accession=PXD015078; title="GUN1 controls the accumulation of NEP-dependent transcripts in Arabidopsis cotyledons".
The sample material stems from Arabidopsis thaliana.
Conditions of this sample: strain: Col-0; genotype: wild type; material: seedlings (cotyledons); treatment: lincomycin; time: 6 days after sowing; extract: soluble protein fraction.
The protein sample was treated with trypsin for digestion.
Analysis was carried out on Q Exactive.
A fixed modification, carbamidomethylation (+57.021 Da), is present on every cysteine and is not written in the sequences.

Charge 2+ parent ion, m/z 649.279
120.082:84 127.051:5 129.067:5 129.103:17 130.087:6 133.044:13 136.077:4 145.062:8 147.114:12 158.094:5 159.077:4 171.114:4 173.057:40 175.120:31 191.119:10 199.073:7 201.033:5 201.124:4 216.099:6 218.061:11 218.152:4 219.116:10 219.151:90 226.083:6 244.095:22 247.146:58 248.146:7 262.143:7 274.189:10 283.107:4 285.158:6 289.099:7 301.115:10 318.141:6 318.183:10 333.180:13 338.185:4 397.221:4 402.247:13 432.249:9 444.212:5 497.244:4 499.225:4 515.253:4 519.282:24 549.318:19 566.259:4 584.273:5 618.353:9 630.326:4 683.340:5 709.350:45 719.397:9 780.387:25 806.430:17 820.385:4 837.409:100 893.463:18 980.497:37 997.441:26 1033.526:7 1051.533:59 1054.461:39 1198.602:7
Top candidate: DGAGCGACFQVR, probability 99%
Modified residues: only the fixed ones
Elemental formula: C51H80N18O18S2
Explained intensity: 51%
Backbone bonds with an ion: 10 of 11
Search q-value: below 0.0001
Measured neutral mass: 1296.543 Da
Annotation:
- immonium F, 120.082
- GA internal, 129.067
- immonium C(cam), 133.044
- a2+, 145.062
- y1-NH3+, 158.094
- b2+, 173.057
- y1+, 175.120
- a3+, 216.099
- GC internal, 218.061
- b3-H2O+, 226.083
- b3+, 244.095
- y2+, 274.189
- b4-H2O+, 283.107
- AGC internal, 289.099
- b4+, 301.115
- y3+, 402.247
- y8++, 499.225
- y4+, 549.318
- y5+, 709.350
- y6+, 780.387
- y7-NH3+, 820.385
- y7+, 837.409
- y8+, 997.441
- y9+, 1054.461